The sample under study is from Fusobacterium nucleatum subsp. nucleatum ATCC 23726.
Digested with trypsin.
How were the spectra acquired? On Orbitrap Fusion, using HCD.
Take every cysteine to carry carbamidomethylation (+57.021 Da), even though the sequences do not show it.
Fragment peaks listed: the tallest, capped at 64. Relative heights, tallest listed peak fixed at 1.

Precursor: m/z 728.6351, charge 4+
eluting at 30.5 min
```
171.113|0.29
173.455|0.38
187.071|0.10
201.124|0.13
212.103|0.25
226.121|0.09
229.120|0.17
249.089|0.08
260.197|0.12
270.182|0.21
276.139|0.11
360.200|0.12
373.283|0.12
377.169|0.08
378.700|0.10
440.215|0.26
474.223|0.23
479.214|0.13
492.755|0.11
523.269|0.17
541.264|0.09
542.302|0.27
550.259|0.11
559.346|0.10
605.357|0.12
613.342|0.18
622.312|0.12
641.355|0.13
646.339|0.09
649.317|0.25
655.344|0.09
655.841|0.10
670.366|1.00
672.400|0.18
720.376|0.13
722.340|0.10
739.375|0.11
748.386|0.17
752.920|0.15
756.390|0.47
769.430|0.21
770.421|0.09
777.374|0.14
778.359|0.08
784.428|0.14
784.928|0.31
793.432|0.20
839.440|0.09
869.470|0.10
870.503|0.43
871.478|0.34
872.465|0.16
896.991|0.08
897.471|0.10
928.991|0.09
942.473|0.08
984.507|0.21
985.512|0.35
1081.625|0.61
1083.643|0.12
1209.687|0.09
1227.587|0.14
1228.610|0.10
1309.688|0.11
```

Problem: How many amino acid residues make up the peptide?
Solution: 27 residues long.

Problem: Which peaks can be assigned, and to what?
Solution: 171.113 int. GL | 187.071 int. DA | 201.124 a2 | 212.103 int. PN | 229.120 b2 | 249.089 int. TM[Oxidation] | 260.197 y2 | 276.139 int. M[Oxidation]K | 373.283 y3 | 378.700 b7^2+ | 492.755 b9^2+ | 559.346 y5 | 605.357 y11^2+ | 641.355 b6 | 670.366 y12-NH3^2+ | 739.375 b7-NH3 | 756.390 b7 | 784.428 y14-H2O^2+ | 784.928 y14-NH3^2+ | 793.432 y14^2+ | 869.470 b8 | 871.478 y16^2+ | 896.991 y17-CH4SO^2+ | 928.991 y17^2+ | 984.507 b9 | 1081.625 y10 | 1227.587 b12

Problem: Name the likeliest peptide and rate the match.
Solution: IDKGLNDLDADGVQTM[Oxidation]KPNPTLADLLK (99%)

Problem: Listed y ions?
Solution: y2, y3, y5, y10, y11, y14, y16 and y17.

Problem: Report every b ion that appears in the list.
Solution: b2, b6, b7, b8, b9 and b12.

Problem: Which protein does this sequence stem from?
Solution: Fructose-bisphosphate aldolase class 1 (fda, Q8RGH3), residues 102 to 128.

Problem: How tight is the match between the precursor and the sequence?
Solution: The calculated m/z comes out at 728.6325, for an error of +3.6 ppm.